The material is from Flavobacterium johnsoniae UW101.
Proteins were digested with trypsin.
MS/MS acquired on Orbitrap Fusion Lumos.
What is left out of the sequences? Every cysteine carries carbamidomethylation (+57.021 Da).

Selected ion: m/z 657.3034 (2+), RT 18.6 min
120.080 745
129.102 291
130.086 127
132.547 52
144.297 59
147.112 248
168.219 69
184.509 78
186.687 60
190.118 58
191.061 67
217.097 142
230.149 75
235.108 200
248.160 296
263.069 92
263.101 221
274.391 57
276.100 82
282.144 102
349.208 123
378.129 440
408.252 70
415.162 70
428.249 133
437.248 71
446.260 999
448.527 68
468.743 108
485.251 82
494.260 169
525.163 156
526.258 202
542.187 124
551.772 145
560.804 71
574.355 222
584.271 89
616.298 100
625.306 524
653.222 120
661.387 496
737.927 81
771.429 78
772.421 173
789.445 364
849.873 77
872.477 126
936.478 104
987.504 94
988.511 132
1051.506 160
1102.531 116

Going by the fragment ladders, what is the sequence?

Since the precursor at m/z 657.3034 has charge 2+, its neutral mass is 1312.592 Da.

Here is the y series, read from the C-terminus and starting from water plus a proton (19.018):
y1 147.112: +128.094 = K
y2 248.160: +101.048 = T
y3 349.208: +101.048 = T
y4 446.260: +97.052 = P
y5 574.355: +128.095 = K
y6 661.387: +87.032 = S
y7 789.445: +128.058 = Q
y8 936.478: +147.033 = M(+15.99)
y9 1051.506: +115.028 = D
Beyond the last y ion, up to the whole peptide (MH+): 262.09 = perhaps D + F, or M + M (order unknown)

Reading from the N-terminal end, the b series starts at a proton (1.007):
b2 263.101: +262.094 = perhaps D + F, or M + M (order unknown)
b3 378.129: +115.028 = D
b4 525.163: +147.034 = M(+15.99)
b5 653.222: +128.059 = Q

So far the sequence reads [gap 262.094]DM(ox)QSKPTTK, with masses in place of the unread parts.

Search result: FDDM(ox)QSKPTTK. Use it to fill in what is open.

FD accounts for the 262.094 gap (calc. 262.095).
Whole peptide: calculated 1312.597 Da, measured 1312.592.

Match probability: 99%
Annotation:
* 147.112 = y1
* 248.160 = y2
* 349.208 = y3
* 446.260 = y4
* 574.355 = y5
* 661.387 = y6
* 789.445 = y7
* 936.478 = y8
* 468.743 = y8 2+
* 1051.506 = y9
* 526.258 = y9 2+
* 263.101 = b2
* 378.129 = b3
* 525.163 = b4
* 653.222 = b5
* 129.102 = y1-H2O
* 130.086 = y1-NH3
* 230.149 = y2-H2O
* 428.249 = y4-H2O
* 771.429 = y7-H2O
* 772.421 = y7-NH3
* 872.477 = y8-CH4SO
* 987.504 = y9-CH4SO
* 494.260 = y9-CH4SO 2+
* 1102.531 = y10-CH4SO
* 235.108 = a2
* 625.306 = prec-CH4SO 2+
* 263.069 = int(DM(ox))
* 276.100 = int(M(ox)Q)
* 120.080 = immonium F